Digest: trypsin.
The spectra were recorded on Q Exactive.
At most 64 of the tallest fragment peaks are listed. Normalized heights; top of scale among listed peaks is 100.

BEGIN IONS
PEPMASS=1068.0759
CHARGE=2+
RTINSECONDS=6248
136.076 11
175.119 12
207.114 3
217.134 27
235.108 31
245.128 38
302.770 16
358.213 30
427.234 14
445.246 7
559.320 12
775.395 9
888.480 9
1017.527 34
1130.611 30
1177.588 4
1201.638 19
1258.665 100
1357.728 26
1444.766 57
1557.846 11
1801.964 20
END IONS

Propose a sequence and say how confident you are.
YAVPFLSVGALEITDEAIAR
Estimated probability: 99%

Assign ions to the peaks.
  136.076 Imm-Y
  175.119 y1
  207.114 a2
  217.134 int(PF-CO)
  235.108 b2
  245.128 int(PF)
  358.213 int(PFL)
  445.246 int(PFLS)
  559.320 y5
  775.395 y7
  888.480 y8
  1017.527 y9
  1130.611 y10
  1201.638 y11
  1258.665 y12
  1357.728 y13
  1444.766 y14
  1557.846 y15
  1801.964 y17

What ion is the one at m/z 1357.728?
For m/z 1357.728, the assignment is y13: the last 13 residues (VGALEITDEAIAR), charge 1+.